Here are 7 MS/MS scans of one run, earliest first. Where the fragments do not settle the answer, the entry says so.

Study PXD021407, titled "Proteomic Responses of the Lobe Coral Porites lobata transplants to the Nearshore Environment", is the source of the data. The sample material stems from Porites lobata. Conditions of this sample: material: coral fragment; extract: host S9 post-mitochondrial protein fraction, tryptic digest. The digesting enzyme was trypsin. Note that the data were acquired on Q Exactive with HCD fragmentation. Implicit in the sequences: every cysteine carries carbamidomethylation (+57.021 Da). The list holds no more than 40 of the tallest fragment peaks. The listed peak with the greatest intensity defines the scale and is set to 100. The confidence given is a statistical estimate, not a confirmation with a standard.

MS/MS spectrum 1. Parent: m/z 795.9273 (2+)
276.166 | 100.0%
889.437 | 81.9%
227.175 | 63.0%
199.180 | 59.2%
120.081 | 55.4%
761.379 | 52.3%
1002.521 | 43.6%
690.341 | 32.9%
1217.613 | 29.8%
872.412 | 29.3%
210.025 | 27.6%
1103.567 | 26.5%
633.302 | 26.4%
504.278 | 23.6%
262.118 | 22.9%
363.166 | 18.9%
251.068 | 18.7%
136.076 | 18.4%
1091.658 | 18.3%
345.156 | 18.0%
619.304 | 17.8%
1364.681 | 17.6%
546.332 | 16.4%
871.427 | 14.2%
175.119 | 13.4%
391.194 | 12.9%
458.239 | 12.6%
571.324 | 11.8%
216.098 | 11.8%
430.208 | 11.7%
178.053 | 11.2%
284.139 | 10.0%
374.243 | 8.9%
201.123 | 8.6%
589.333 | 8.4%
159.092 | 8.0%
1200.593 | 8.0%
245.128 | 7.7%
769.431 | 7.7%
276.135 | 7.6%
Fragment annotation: 175.119 [y1] | 276.166 [y2] | 391.194 [y3] | 504.278 [y4] | 619.304 [y5] | 690.341 [y6] | 761.379 [y7] | 889.437 [y8] | 1002.521 [y9] | 1103.567 [y10] | 1217.613 [y11] | 1364.681 [y12] | 227.175 [b2] | 374.243 [b3] | 589.333 [b5] | 871.427 [y8-H2O] | 872.412 [y8-NH3] | 1200.593 [y11-NH3] | 571.324 [b5-H2O] | 199.180 [a2] | 216.098 [int. NT] | 262.118 [int. FN] | 345.156 [int. FNT-H2O] | 363.166 [int. FNT] | 120.081 [immonium F]
Best hit: LLFNTIQAADIDTR, 0.99
Molecular formula: C70H115N19O23
Matched intensity: 79%
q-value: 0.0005
Precursor neutral mass: 1589.840 Da

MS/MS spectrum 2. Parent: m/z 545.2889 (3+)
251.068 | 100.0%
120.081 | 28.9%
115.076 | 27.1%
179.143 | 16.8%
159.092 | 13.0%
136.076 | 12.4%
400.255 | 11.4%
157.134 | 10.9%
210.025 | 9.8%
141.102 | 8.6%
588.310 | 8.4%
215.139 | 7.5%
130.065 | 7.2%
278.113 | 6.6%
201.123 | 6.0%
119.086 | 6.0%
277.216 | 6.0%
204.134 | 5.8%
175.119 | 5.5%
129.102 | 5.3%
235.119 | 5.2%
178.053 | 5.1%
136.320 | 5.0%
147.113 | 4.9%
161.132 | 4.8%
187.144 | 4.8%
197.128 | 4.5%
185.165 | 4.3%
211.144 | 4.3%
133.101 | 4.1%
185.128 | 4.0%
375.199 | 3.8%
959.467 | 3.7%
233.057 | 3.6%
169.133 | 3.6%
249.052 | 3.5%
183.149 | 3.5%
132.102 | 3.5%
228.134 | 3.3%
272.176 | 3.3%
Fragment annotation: 175.119 [y1] | 375.199 [y3] | 588.310 [y5] | 959.467 [y8] | 185.128 [b2] | 157.134 [a2] | 136.076 [immonium Y] | 159.092 [immonium W]
Best hit: AIYNVINWANVAER via the M+1 peak, 0.65; other, 0.35
Precursor neutral mass: 1632.845 Da (M+1 peak)

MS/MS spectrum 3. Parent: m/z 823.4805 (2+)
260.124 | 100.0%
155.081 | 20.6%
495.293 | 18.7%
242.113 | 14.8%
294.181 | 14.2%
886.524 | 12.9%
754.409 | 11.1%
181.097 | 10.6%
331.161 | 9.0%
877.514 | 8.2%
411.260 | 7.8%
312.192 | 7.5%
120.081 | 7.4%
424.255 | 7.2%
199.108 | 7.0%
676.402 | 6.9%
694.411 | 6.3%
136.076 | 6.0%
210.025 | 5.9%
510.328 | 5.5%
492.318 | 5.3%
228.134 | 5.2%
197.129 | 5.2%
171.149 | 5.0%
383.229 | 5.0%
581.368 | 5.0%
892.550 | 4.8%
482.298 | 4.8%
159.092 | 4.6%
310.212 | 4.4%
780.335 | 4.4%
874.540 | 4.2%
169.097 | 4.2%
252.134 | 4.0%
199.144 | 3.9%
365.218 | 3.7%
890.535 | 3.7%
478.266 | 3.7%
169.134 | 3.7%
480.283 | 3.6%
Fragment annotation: 260.124 [y3] | 331.161 [y4] | 754.409 [y8] | 199.144 [b2] | 510.328 [b5] | 892.550 [b9] | 242.113 [y3-H2O] | 492.318 [b5-H2O] | 874.540 [b9-H2O] | 171.149 [a2] | 155.081 [int. PG] | 169.097 [int. PA] | 169.134 [int. VP-CO] | 181.097 [int. PT-H2O] | 197.129 [int. VP] | 199.108 [int. PT] | 228.134 [int. IN] | 294.181 [int. PTL-H2O] | 310.212 [int. LPV] | 312.192 [int. PTL] | 383.229 [int. TLPA] | 411.260 [int. VPTL] | 424.255 [int. PVIN] | 480.283 [int. PTLPA] | 495.293 [int. PVINA]
Best hit: VVPTLPATLPVINAPGS, 0.90
Molecular formula: C76H128N18O22
Matched intensity: 77%
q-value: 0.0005
Precursor neutral mass: 1644.946 Da

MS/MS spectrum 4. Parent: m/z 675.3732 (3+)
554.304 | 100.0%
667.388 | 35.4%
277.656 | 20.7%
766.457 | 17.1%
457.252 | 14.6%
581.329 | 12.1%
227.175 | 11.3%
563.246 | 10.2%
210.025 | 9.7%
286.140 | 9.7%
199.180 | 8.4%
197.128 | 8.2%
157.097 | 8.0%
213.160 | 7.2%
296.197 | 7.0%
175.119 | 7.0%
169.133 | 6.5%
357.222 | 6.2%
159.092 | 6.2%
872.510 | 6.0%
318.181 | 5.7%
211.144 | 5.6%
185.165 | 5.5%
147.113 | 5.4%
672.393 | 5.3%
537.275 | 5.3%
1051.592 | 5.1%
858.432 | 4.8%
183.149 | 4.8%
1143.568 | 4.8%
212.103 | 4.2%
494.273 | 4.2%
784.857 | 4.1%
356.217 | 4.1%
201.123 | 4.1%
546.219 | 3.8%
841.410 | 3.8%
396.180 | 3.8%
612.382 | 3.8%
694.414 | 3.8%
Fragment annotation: 175.119 [y1] | 457.252 [y4] | 554.304 [y5] | 277.656 [y5++] | 667.388 [y6] | 766.457 [y7] | 1051.592 [y10] | 157.097 [b2] | 286.140 [b3] | 563.246 [b5] | 858.432 [b8] | 1143.568 [b11] | 537.275 [y5-NH3] | 546.219 [b5-NH3] | 841.410 [b8-NH3] | 169.133 [int. PV-CO] | 183.149 [int. LP-CO] | 185.165 [int. VL-CO] | 197.128 [int. PV] | 211.144 [int. LP] | 212.103 [int. PN] | 213.160 [int. VL] | 296.197 [int. PVV] | 581.329 [int. PVVLGD]
Best hit: GVENYPVVLGDLVLPPNAR via the M+2 peak, 0.99
Molecular formula: C92H148N24O27
Matched intensity: 77%
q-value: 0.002
Precursor neutral mass: 2023.098 Da (M+2 peak)

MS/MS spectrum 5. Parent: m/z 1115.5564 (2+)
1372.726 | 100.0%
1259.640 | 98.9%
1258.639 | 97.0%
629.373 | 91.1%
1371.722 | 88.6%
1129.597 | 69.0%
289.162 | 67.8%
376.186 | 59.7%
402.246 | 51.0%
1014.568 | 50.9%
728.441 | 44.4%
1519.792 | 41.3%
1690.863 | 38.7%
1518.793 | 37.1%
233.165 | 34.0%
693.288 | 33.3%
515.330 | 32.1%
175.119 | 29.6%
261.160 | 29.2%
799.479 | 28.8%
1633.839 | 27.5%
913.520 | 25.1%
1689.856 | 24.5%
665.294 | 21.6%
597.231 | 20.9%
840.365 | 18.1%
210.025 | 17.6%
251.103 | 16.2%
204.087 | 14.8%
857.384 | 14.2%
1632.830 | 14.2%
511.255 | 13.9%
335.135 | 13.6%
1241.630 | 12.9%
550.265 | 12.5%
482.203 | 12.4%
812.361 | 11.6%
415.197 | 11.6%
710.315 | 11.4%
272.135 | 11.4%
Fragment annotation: 175.119 [y1] | 289.162 [y2] | 402.246 [y3] | 515.330 [y4] | 629.373 [y5] | 728.441 [y6] | 799.479 [y7] | 913.520 [y8] | 1014.568 [y9] | 1129.597 [y10] | 1258.639 [y11] | 1371.722 [y12] | 1518.793 [y13] | 1632.830 [y14] | 1689.856 [y15] | 261.160 [b2] | 376.186 [b3] | 710.315 [b6] | 857.384 [b7] | 272.135 [y2-NH3] | 693.288 [b6-NH3] | 233.165 [a2] | 335.135 [int. YGN] | 482.203 [int. YGNF] | 1259.640 [y11 isotope] | 1372.726 [y12 isotope] | 1519.792 [y13 isotope] | 1633.839 [y14 isotope] | 1690.863 [y15 isotope]
Best hit: LFDYGNFLEDTNAVNLINR via the M+2 peak, 0.99
Molecular formula: C100H150N26O32
Matched intensity: 88%
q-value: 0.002
Precursor neutral mass: 2229.098 Da (M+2 peak)

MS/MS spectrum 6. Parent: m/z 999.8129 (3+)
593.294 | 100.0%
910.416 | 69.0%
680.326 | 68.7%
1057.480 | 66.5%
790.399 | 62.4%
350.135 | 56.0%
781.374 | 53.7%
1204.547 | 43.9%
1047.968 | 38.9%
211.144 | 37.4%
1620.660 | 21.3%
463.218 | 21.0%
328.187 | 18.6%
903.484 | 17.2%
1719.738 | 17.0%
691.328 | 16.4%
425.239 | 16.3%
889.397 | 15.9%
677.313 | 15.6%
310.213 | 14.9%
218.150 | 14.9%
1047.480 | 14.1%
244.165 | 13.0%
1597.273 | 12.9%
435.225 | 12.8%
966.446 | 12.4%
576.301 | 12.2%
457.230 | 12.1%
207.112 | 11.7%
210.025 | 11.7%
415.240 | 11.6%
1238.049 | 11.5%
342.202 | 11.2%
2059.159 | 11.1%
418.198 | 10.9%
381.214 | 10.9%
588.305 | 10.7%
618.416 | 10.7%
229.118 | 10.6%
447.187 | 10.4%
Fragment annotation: 218.150 [y2] | 381.214 [y3] | 593.294 [y5] | 680.326 [y6] | 781.374 [y7] | 910.416 [y8] | 1057.480 [y9] | 1204.547 [y10] | 1620.660 [y14] | 1719.738 [y15] | 350.135 [b3] | 463.218 [b4] | 576.301 [b5] | 691.328 [b6] | 790.399 [b7] | 903.484 [b8] | 207.112 [a2] | 435.225 [a4] | 211.144 [int. PI] | 229.118 [int. DI] | 310.213 [int. PIV] | 328.187 [int. LDV] | 342.202 [int. DIL] | 425.239 [int. PIVD] | 447.187 [int. PDYA] | 457.230 [int. DILD]
Best hit: AYDILDVIYPIVDDGEFFETSPDYAK via the M+2 peak, 0.99
Molecular formula: C140H199N27O46
Matched intensity: 80%
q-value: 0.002
Precursor neutral mass: 2996.417 Da (M+2 peak)

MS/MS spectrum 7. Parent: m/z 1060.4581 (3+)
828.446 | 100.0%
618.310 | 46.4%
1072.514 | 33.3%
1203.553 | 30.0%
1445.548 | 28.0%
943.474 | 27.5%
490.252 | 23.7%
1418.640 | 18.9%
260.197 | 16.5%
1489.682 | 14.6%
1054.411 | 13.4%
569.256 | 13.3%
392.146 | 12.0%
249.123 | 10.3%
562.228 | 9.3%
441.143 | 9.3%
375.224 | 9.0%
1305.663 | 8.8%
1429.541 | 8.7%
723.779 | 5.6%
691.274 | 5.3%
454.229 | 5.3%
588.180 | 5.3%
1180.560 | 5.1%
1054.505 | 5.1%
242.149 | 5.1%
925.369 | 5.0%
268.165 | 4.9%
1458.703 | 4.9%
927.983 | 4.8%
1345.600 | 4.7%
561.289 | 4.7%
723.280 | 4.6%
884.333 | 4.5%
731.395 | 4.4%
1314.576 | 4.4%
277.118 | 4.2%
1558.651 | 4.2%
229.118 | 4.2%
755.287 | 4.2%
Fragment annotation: 260.197 [y2] | 375.224 [y3] | 490.252 [y4] | 561.289 [y5] | 618.310 [y6] | 731.395 [y7] | 828.446 [y8] | 943.474 [y9] | 1072.514 [y10] | 1203.553 [y11] | 1418.640 [y13] | 1489.682 [y14] | 562.228 [b6] | 691.274 [b7] | 925.369 [b9] | 1054.411 [b10] | 1445.548 [b13] | 1558.651 [b14] | 1054.505 [y10-H2O] | 1314.576 [y12-NH3] | 229.118 [int. VE] | 242.149 [int. LGA] | 249.123 [int. EF-CO] | 268.165 [int. PLG] | 277.118 [int. EF] | 392.146 [int. FED] | 454.229 [int. PLGAD] | 569.256 [int. PLGADD]
Best hit: SGNGM(+15.99)VEYAEFEDLMASQMEDPLGADDLK via the M+1 peak, 0.99
Molecular formula: C133H204N32O52S3
Matched intensity: 87%
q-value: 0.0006
Precursor neutral mass: 3178.352 Da (M+1 peak)